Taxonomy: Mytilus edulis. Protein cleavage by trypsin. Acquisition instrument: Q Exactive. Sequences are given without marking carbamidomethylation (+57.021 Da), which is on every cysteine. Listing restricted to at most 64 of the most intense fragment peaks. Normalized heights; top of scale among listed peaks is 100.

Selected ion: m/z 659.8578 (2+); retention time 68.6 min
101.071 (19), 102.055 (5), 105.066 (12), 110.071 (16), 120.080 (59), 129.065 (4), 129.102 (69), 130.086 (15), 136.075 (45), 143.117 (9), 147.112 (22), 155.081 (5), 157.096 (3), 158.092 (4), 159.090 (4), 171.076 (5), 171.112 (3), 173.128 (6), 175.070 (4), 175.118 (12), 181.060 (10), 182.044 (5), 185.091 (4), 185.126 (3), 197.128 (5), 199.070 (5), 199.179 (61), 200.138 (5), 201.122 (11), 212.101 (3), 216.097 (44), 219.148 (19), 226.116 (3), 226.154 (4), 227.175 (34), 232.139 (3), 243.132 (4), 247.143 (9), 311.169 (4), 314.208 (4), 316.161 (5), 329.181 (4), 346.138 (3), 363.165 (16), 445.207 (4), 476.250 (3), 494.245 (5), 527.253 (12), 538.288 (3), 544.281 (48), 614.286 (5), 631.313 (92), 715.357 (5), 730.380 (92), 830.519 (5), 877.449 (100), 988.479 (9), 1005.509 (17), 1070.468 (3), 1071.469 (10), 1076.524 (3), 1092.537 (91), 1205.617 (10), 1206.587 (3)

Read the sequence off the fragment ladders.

The 2+ precursor at m/z 659.8578 corresponds to a neutral mass of 1317.701 Da.

Start at 19.018 (water plus a proton) and follow the y series from the C-terminus:
y1 175.118: +156.100 = R
y2 232.139: +57.021 = G
y(n) 544.281: +312.142 = a gap, left open
y(n) 631.313: +87.032 = S
y(n) 730.380: +99.067 = V
y(n) 877.449: +147.069 = F
y(n) 1005.509: +128.060 = Q
y(n) 1092.537: +87.028 = S
y(n) 1205.617: +113.080 = L/I
Gap between the last y ion and the whole peptide (MH+): 113.09 = L/I

The b ions, taken from the N-terminus, build up from a proton (1.007):
b2 227.175: +226.168 = a mass that would fit L/I + L/I
b3 314.208: +87.033 = S

Combined: LLSQFVS(312.142 Da)GR. These steps give only the mass of each gap. I and L are not distinguished.

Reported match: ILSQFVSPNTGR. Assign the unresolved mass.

312.142 = PNT (calculated 312.143)
Total: 1317.704 Da calculated, 1317.701 Da from the precursor.

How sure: 0.99
Peaks accounted for: 101.071 immonium Q; 120.080 immonium F; 157.096 int(SP-28); 158.092 y1-17; 173.128 int(LS-28); 175.118 y1; 185.091 int(SP); 199.179 a2; 201.122 int(LS); 212.101 int(PN); 216.097 int(SQ); 219.148 int(FV-28); 227.175 b2; 232.139 y2; 247.143 int(FV); 311.169 int(LSQ-18); 314.208 b3; 316.161 y6^2; 329.181 int(LSQ); 363.165 int(SQF); 476.250 int(LSQF); 527.253 y5-17; 544.281 y5; 614.286 y6-17; 631.313 y6; 730.380 y7; 877.449 y8; 988.479 y9-17; 1005.509 y9; 1092.537 y10; 1205.617 y11